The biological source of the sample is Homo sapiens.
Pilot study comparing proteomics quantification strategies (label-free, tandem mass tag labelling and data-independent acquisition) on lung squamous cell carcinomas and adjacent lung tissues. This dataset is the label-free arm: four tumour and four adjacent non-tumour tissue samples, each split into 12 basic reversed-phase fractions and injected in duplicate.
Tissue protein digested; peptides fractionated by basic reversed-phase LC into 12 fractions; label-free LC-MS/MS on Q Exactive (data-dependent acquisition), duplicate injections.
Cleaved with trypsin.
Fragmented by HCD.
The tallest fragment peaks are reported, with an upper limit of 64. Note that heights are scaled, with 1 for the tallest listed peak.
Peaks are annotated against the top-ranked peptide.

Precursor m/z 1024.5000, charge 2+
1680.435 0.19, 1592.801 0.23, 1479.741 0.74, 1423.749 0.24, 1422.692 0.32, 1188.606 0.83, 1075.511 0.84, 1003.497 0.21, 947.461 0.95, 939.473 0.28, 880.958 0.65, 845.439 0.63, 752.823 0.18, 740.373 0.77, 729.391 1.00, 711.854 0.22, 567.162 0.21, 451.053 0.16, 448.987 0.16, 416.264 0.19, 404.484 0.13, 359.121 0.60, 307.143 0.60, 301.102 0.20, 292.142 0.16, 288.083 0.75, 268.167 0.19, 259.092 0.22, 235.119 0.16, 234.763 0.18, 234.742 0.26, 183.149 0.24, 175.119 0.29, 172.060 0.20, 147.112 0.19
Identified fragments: y1 (175.119), y3 (416.264), y6 (729.391), y8 (947.461), y9 (1075.511), y10 (1188.606), y12++ (711.854), y13 (1479.741), y13++ (740.373), y15++ (845.439), y16++ (880.958), b2 (288.083), b3 (359.121), int(PH) (235.119), int(PIG) (268.167), int(GPH) (292.142)
Suggested sequence: (carb)-EDAPIGPHLQSMPSEQIR 99%
Modifications: carbamylation on the N-terminus | Theoretical neutral mass: 2046.9793 Da | Intensity explained: 67% | Bond coverage: 10 of 17 | Measured neutral mass: 2046.985 Da | Order taken from the database: E1-D2, P4-I5, P7-H8, S11-M12, P13-E15, Q16-I17